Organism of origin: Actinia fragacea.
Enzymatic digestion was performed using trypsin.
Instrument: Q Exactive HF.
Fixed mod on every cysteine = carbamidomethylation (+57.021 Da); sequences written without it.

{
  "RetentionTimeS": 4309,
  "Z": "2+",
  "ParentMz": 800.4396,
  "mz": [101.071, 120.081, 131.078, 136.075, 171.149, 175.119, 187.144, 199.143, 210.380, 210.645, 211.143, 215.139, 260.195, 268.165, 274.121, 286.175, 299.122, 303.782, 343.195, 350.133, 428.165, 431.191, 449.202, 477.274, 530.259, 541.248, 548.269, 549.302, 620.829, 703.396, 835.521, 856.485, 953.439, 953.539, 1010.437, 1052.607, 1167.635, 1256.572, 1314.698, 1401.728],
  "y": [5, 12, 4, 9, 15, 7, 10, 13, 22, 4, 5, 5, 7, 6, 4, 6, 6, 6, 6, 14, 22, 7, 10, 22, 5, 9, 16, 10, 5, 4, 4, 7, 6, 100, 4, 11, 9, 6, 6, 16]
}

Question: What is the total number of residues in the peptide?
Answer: Peptide length = 14 residues.

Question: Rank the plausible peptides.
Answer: VVSFDVPPQEILTR (99%)

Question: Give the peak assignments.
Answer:
Imm-Q: 101.07
Imm-F: 120.08
a2: 171.15
y1: 175.12
internal LT-CO: 187.14
b2: 199.14
internal LT: 215.14
b3-H2O: 268.17
b3: 286.18
internal SFD: 350.13
internal VSFD: 449.20
y8^2: 477.27
b5-H2O: 530.26
b5: 548.27
y7: 856.49
y8: 953.54
y9: 1052.61
y10: 1167.64
y11: 1314.70
y12: 1401.73

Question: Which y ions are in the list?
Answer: y1, y7, y8, y9, y10, y11 and y12.

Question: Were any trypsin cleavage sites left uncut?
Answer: No.

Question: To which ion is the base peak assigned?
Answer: The ion at m/z 953.539 is y8, corresponding to the last 8 residues (PPQEILTR), charge 1+.

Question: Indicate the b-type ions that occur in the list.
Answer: b2, b3 and b5.